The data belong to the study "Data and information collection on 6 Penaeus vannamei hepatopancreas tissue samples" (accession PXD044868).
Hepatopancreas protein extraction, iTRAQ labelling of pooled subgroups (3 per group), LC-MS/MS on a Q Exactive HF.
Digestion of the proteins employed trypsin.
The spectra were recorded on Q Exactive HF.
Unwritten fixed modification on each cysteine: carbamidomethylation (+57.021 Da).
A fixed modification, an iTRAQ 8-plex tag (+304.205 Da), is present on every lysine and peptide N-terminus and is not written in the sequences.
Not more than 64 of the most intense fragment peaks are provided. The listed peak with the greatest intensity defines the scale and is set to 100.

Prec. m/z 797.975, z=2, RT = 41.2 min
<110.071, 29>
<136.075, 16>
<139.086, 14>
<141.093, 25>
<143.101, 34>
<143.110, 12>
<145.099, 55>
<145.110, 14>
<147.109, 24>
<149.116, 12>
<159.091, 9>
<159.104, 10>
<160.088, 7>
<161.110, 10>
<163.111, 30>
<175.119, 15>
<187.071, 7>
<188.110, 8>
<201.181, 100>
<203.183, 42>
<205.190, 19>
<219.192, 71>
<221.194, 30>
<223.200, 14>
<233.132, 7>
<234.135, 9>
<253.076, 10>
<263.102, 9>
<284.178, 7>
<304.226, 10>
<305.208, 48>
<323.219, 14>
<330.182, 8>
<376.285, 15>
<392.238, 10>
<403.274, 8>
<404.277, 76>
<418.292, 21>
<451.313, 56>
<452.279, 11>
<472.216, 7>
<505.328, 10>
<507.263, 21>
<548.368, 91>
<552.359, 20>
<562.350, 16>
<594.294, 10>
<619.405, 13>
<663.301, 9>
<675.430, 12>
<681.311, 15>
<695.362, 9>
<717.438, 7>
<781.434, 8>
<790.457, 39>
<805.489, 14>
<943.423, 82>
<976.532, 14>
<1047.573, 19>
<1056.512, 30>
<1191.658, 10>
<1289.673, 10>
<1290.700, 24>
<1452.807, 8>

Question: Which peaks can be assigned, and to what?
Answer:
| m/z | ion |
|---|---|
| 451.313 | y1 |
| 548.368 | y2 |
| 619.405 | y3 |
| 805.489 | y4 |
| 1191.658 | y8 |
| 404.277 | b1 |
| 505.328 | b2 |
| 562.350 | b3 |
| 675.430 | b4 |
| 790.457 | b5 |
| 976.532 | b6 |
| 1047.573 | b7 |
| 376.285 | a1 |
| 472.216 | internal GIDW |
| 159.091 | imm(W) |

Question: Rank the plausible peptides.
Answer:
* VTGIDWAPK, probability 0.99

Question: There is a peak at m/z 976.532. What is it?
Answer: m/z 976.532 corresponds to b6, i.e. the first 6 residues (VTGIDW), charge 1+.